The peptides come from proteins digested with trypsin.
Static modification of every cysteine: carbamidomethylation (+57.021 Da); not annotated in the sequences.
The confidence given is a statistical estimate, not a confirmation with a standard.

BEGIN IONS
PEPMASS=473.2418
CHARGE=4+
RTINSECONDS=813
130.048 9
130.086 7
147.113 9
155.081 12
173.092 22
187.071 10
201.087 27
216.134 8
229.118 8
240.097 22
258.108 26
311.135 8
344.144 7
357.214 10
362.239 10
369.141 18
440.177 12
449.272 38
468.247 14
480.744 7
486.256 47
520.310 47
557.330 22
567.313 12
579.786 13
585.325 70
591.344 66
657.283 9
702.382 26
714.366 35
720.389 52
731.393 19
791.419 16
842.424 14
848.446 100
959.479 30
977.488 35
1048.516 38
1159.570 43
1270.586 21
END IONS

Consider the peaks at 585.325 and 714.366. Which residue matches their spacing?
Peak-to-peak difference 129.041; matches glutamate (E), residue mass 129.043.

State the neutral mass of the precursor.
The value is 1888.938 Da, the product of (m/z − 1.00728) and 4.

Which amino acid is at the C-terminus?
That is lysine (K).

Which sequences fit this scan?
1. KLDEVEQAEGAEAASSKK 99%

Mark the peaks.
y1 = 147.113, y3 = 362.239, y4 = 449.272, y5 = 520.310, y6 = 591.344, y7 = 720.389, y8 = 791.419, y9 = 848.446, y10 = 977.488, y11 = 1048.516, b3 = 357.214, b4 = 486.256, b5 = 585.325, b6 = 714.366, b7 = 842.424, y1-NH3 = 130.086, y4-H2O^2+ = 216.134, y7-H2O = 702.382, y10-H2O = 959.479, y12-H2O^2+ = 579.786, b4-H2O = 468.247, b5-H2O = 567.313, a5 = 557.330, internal-AE-CO = 173.092, internal-EG = 187.071, internal-AE = 201.087, internal-LD = 229.118, internal-EQ-H2O = 240.097, internal-EQ = 258.108, internal-DEV = 344.144

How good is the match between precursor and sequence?
With a calculated m/z of 473.2417, the error comes to +0.2 ppm.

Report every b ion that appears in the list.
b3, b4, b5, b6 and b7.

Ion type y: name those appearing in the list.
y1, y3, y4, y5, y6, y7, y8, y9, y10 and y11.